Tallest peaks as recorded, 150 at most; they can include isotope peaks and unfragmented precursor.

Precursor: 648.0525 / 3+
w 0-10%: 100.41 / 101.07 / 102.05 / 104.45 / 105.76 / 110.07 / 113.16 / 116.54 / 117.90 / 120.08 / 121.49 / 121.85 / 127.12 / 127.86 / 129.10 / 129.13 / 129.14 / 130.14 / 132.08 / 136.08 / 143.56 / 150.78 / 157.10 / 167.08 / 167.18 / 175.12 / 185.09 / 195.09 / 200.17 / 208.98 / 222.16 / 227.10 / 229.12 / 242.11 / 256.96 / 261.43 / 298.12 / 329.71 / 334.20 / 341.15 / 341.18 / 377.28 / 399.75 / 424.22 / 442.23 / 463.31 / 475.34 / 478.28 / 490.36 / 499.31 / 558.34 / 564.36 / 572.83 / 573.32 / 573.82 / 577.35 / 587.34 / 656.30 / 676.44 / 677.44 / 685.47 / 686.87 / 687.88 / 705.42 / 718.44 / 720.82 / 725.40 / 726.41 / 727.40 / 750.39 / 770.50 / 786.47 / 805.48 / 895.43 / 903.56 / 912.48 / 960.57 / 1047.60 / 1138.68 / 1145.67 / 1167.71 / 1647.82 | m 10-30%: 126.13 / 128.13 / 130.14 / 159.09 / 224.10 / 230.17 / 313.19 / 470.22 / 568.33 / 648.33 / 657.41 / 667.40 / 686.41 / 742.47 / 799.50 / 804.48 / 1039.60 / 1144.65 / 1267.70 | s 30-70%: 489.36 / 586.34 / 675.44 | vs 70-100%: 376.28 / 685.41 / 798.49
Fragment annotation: 376.28 y1 +K(tmt), 489.36 y2 +I, 675.44 y3 +W, 804.48 y4 +E, 903.56 y5 +V, 960.57 y6 +G, 1047.60 y7 +S, 1144.65 y8 +P, 572.83 y8 2+, 499.31 b3 +(tmt)-PTA, 586.34 b4 +S, 685.41 b5 +V, 798.49 b6 +I, 1039.60 b9 +PSG, 1138.68 b10 +V, 1267.70 b11 +E, 329.71 y3-NH3 2+, 786.47 y4-H2O, 568.33 b4-H2O, 667.40 b5-H2O, 558.34 a4, 657.41 a5, 770.50 a6, 129.10 GV-CO internal, 157.10 GV internal, 167.08 PS-H2O internal, 185.09 PS internal, 224.10 PSG-H2O internal, 229.12 VE internal, 242.11 PSG internal, 341.18 PSGV internal, 470.22 PSGVE internal, 656.30 PSGVEW internal, 102.05 imm. E, 159.09 imm. W, 230.17 whole tag, 126.13 reporter ion, 127.12 reporter ion, 128.13 reporter ion, 129.13 reporter ion, 129.14 reporter ion, 130.14 reporter ion, 130.14 reporter ion, 377.28 y1 isotope, 490.36 y2 isotope, 587.34 b4 isotope, 676.44 y3 isotope, 677.44 y3 2nd isotope, 686.41 b5 isotope, 799.50 b6 isotope, 805.48 y4 isotope, 1145.67 y8 isotope
Peptide: (tmt)-PTASVIPSGVEWIK(tmt) (confidence 99%)
Elemental formula: C85[13C]8H150N18[15N]2O24 | Calculated monoisotopic mass: 1941.1341 Da | Precursor error: +0.8 ppm | Matched intensity: 79% | Backbone bonds with an ion: 11 of 13 | Organism: Felis catus | Measured neutral mass: 1941.136 Da | Order taken from the database: P1-A3

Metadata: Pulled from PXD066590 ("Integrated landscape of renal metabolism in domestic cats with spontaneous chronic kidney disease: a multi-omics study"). The sample was obtained from Felis catus. Conditions of this sample: material: kidney medulla. Protease: trypsin. Run on Orbitrap Fusion Lumos.